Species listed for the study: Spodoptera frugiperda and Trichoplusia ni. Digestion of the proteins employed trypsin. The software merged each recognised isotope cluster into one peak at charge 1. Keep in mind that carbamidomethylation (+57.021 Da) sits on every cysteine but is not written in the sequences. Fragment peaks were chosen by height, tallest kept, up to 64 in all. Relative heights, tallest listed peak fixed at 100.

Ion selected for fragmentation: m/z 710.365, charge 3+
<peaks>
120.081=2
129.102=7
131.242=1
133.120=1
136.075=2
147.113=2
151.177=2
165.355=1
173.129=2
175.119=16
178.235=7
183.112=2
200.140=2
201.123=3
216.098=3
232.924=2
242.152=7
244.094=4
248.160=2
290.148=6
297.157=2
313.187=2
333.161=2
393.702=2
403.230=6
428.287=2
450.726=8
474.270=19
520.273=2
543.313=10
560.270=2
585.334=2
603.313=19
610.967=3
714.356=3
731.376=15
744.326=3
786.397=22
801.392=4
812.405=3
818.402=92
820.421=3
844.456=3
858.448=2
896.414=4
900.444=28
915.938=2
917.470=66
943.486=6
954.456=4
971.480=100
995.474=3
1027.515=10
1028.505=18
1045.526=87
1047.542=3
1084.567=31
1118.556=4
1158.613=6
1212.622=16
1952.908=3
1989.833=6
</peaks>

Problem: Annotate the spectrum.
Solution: int(VT-CO) at 173.129, y1 at 175.119, int(VT-H2O) at 183.112, int(VT) at 201.123, int(SQ) at 216.098, int(IQ) at 242.152, int(NE) at 244.094, y2 at 290.148, int(AIQ) at 313.187, b7^2 at 393.702, y3 at 403.230, b4 at 428.287, b8^2 at 450.726, y4 at 474.270, b5 at 543.313, y5 at 603.313, y6 at 731.376, b7 at 786.397, y7 at 818.402, b8 at 900.444, y8 at 917.470, a9 at 943.486, b9-NH3 at 954.456, b9 at 971.480, y9-H2O at 1027.515, y9-NH3 at 1028.505, y9 at 1045.526, b10 at 1084.567, y10 at 1158.613, b11 at 1212.622

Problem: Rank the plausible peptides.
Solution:
1. KVTVDNENAIQVSQEALDR	almost certain, 99%

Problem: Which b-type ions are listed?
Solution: b4, b5, b7, b8, b9, b10 and b11.

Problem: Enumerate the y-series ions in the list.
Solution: y1, y2, y3, y4, y5, y6, y7, y8, y9 and y10.

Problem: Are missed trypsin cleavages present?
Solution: 1 missed: after K1.